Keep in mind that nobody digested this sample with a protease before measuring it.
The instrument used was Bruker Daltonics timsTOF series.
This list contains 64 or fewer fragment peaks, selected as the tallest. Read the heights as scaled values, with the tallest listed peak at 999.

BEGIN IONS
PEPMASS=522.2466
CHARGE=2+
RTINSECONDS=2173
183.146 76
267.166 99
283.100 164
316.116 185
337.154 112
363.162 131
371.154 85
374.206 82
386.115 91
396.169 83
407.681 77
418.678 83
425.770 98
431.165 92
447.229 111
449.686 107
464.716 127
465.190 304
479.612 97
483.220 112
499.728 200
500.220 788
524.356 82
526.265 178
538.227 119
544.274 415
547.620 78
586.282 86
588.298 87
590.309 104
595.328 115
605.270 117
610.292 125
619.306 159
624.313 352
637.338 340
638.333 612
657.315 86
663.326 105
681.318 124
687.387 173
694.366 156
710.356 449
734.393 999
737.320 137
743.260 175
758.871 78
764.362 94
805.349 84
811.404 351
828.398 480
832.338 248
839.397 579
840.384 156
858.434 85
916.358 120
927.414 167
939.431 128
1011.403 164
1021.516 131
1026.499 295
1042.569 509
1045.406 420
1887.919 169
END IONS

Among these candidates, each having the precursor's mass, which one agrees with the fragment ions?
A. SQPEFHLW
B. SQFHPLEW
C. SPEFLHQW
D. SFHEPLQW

It's B: SQFHPLEW. Looking at matched b and y ions, we get 2 for A, 6 for B, 1 for C and 1 for D.

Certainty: 0.99
Peak assignments:
ion	m/z
y4	544.274
y6	828.398
b3	363.162
b4	500.220
b6	710.356
b7	839.397
y4-H2O	526.265
y5-H2O	663.326
y7-NH3	939.431
a7	811.404